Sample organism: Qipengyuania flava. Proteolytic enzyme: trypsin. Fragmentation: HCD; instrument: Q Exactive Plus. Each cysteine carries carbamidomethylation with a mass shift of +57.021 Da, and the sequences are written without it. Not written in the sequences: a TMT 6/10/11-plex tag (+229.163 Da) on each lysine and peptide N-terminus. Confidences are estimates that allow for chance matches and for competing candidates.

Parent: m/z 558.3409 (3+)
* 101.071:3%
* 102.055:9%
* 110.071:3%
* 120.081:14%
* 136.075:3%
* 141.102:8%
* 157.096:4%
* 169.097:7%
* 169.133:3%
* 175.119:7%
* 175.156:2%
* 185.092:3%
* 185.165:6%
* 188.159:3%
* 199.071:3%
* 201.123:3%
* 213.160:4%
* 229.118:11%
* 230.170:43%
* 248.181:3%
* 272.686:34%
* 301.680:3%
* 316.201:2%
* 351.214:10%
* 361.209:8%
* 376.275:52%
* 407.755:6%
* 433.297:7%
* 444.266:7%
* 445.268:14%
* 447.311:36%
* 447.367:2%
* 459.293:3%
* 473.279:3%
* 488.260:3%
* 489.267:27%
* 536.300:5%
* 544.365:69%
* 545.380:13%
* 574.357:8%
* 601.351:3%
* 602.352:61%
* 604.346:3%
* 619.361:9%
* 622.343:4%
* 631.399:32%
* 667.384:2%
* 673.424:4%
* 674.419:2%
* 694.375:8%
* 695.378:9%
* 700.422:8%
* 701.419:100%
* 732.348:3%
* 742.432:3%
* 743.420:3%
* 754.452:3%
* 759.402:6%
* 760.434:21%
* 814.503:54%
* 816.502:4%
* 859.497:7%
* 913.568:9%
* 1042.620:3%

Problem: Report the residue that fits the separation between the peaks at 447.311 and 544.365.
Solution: A difference of 97.054 is observed; it matches proline (P), residue mass 97.053.

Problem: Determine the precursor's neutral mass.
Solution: 1672.001 Da, from (m/z − 1.00728) × 3.

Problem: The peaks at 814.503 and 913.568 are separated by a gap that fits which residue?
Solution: With a residue mass of 99.068, valine (V) matches the gap of 99.065.

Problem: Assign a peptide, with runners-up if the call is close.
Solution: MQLVIVESPAK
Confidence: 99%

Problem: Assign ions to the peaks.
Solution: y1 (376.275); y2 (447.311); y3 (544.365); y3^2+ (272.686); y4 (631.399); y4^2+ (316.201); y5 (760.434); y6 (859.497); b1 (361.209); b2 (489.267); b3 (602.352); b4 (701.419); b5 (814.503); b6 (913.568); b7 (1042.620); y5-18 (742.432); y5-17 (743.420); a3 (574.357); a4 (673.424); int(PA-28) (141.102); int(SP-28) (157.096); int(PA) (169.097); int(SP) (185.092); int(LV-28) (185.165); int(VE-28) (201.123); int(LV) (213.160); int(VE) (229.118); imm Q (101.071); imm E (102.055); tag ion (230.170)

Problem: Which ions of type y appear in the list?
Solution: y1, y2, y3, y4, y5 and y6.